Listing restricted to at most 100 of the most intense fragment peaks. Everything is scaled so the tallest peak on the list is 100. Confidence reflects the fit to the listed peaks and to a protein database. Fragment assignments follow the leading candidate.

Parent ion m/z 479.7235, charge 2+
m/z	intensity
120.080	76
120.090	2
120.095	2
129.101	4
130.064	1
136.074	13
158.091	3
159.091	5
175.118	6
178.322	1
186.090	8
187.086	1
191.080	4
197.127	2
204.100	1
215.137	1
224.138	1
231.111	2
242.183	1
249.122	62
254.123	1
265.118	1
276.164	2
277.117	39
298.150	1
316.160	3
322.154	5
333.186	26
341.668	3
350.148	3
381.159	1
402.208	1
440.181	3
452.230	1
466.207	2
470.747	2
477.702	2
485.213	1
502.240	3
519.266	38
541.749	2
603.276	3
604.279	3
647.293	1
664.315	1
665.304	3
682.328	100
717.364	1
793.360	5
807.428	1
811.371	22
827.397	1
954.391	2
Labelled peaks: 682.33 y5; 120.08 imm(F); 249.12 a2; 277.12 b2; 519.27 y4; 333.19 y3; 811.37 y6; 136.07 imm(Y); 175.12 y1; 793.36 y6-18; 159.09 imm(W); 322.15 YW-28 internal; 502.24 y4-17; 440.18 b3; 350.15 YW internal; 341.67 y5(2+); 316.16 y3-17; 665.30 y5-17; 158.09 y1-17; 276.16 y2; 664.32 y5-18
Putative peptide: FEYWGTR
Match confidence: almost certain
Alternative assignments: n/a
Modifications: none
Molecular formula: C46H59N11O12
Share of listed intensity explained: 88%
Bond coverage: 6 of 6
Neutral mass: 957.432 Da
Specificity: one end was not made by the enzyme
Order taken from the database: none

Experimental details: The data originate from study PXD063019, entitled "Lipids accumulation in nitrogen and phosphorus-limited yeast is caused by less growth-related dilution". The study's record names Yarrowia lipolytica and Rhodotorula toruloides. Conditions of this sample: strain: IFO0880; material: cells; method: label-free data-dependent acquisition, Orbitrap Fusion Lumos. The protease here was trypsin. The data were collected using HCD fragmentation.